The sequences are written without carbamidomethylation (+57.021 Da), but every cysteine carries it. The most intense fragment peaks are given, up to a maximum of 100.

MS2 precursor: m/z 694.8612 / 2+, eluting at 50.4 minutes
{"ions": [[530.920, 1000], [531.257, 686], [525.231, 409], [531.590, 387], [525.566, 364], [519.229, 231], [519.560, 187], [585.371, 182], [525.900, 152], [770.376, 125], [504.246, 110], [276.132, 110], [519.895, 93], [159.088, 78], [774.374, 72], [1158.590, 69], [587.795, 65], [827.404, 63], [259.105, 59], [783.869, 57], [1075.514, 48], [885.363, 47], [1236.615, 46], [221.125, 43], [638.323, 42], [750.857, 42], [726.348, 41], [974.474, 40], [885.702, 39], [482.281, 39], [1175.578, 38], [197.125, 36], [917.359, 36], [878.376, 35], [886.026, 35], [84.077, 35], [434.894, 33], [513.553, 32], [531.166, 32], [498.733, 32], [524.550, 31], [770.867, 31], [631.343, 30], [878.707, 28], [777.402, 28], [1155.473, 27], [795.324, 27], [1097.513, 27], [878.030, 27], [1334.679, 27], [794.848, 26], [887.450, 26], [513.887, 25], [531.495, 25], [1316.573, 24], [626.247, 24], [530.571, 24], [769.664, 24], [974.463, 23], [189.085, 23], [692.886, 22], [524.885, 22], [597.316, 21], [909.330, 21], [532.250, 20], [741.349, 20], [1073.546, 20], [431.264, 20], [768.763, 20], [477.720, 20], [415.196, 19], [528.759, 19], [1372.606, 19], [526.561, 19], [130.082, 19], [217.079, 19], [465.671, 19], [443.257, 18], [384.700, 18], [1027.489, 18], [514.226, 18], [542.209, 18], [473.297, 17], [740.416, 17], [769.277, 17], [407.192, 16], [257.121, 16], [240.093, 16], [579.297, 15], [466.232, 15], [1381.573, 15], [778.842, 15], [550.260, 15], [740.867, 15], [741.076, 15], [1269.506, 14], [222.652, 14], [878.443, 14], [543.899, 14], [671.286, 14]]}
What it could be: {"LTVTFTEDGHIR": "90%"}
Calculated monoisotopic mass: 1387.7096 Da; Error: -1.2 ppm; Explained intensity: 6%; Cleavages seen: 8 of 11; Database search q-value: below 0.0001; Source protein: Exosome complex component Rrp42 (rrp42, A0A1R4A5G2); Protein positions: 213-224; Measured neutral mass: 1387.708 Da; Order not shown by the fragments: G9-R12
Peak annotations: y4 (482.281), y5 +D (597.316), y6 +E (726.348), y7 +T (827.404), y8 +F (974.474), y9 +T (1075.514), y10^2 +V (587.795), y11^2 +T (638.323), y5-H2O (579.297), b2-H2O (197.125)

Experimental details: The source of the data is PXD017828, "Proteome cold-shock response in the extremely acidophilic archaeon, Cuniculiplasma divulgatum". Species sampled: Cuniculiplasma divulgatum. Recorded for this sample: strain: S5 (JCM 30642T); material: cells; medium: modified DSMZ medium 88. The enzyme used for digestion was trypsin.